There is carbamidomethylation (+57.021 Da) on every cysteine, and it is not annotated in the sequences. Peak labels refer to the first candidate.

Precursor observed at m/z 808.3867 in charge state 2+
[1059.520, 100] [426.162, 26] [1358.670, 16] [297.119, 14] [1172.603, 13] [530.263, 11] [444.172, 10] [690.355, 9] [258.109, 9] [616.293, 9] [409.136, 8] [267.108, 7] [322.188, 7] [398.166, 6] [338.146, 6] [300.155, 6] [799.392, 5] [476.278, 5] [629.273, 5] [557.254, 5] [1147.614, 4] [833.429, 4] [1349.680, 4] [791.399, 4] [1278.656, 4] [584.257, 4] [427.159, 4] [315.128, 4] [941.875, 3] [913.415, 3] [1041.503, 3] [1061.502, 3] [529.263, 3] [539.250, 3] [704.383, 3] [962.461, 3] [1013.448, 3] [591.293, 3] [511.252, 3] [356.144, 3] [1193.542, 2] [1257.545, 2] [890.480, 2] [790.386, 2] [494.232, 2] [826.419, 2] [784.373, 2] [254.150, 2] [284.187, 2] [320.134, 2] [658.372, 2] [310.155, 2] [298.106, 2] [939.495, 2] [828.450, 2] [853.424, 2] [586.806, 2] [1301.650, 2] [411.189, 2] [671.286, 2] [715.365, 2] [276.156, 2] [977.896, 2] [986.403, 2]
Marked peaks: 276.156 (y2) | 476.278 (y4) | 591.293 (y5) | 704.383 (y6) | 833.429 (y7) | 962.461 (y8) | 1059.520 (y9) | 530.263 (y9++) | 1172.603 (y10) | 586.806 (y10++) | 1301.650 (y11) | 1358.670 (y12) | 258.109 (b2) | 315.128 (b3) | 444.172 (b4) | 557.254 (b5) | 1041.503 (y9-H2O) | 297.119 (b3-H2O) | 298.106 (b3-NH3) | 426.162 (b4-H2O) | 539.250 (b5-H2O) | 529.263 (a5) | 799.392 (prec-H2O++) | 300.155 (GEI internal) | 356.144 (PEE internal) | 584.257 (PEELD internal) | 671.286 (PEELDS internal)
Proposed peptide: EQGEIPEELDSLEK
Chance of being right: 99%
Modifications: none | Elemental formula: C68H110N16O29 | Monoisotopic mass: 1614.7625 Da | Precursor mass error: -2.2 ppm | Bonds covered: 10 of 13 | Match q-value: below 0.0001 | Organism: Myxococcus xanthus

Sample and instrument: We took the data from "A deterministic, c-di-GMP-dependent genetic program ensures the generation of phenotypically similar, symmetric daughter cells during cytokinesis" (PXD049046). Origin (species): Myxococcus xanthus. The study asks how the diguanylate cyclase DmxA is recruited to the cell division site in Myxococcus xanthus and how its cytokinesis-timed c-di-GMP burst yields phenotypically similar daughter cells. Proximity labelling with miniTurbo-tagged baits (DmxA, FtsK) versus an sfGFP-miniTurbo control was used in cephalexin-treated cells to find divisome partners. Conditions of this sample: material: cells; treatment: biotin 100 µM and cephalexin 35 µg/ml; time: 4 h; medium: 1% CTT liquid medium; extract: streptavidin enrichment of biotinylated proteins, on-bead tryptic digest. For digestion, trypsin was used. These are HCD spectra acquired on Orbitrap Exploris 480.